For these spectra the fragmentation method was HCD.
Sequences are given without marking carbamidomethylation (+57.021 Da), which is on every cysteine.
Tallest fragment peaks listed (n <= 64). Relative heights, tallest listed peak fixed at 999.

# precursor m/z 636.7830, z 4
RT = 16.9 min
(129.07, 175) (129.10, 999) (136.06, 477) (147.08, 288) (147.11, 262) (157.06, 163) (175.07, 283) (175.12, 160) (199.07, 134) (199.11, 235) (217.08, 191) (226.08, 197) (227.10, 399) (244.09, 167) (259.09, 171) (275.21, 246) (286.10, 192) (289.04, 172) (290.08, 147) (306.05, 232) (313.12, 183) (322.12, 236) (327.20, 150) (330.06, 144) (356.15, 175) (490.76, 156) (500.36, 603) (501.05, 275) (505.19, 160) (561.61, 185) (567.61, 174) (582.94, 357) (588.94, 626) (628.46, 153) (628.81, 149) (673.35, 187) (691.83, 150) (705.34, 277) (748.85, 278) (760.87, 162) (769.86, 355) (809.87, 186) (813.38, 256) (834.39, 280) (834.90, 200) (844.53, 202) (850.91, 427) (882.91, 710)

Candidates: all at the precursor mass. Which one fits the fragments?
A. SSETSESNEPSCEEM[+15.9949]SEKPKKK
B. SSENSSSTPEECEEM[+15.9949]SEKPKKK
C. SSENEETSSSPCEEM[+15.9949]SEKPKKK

Candidate B: SSENSSSTPEECEEM[+15.9949]SEKPKKK.

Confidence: confident, 99%
Fragment matches: 147.11 y1, 275.21 y2, 500.36 y4, 628.46 y5, 844.53 y7, 705.34 y11^2, 769.86 y12^2, 834.39 y13^2, 882.91 y14^2, 588.94 y14^3, 175.07 b2, 505.19 b5, 129.10 y1-H2O, 760.87 y12-H2O^2, 850.91 y14-CH4SO^2, 157.06 b2-H2O, 286.10 b3-H2O, 147.08 a2, 356.15 int PEE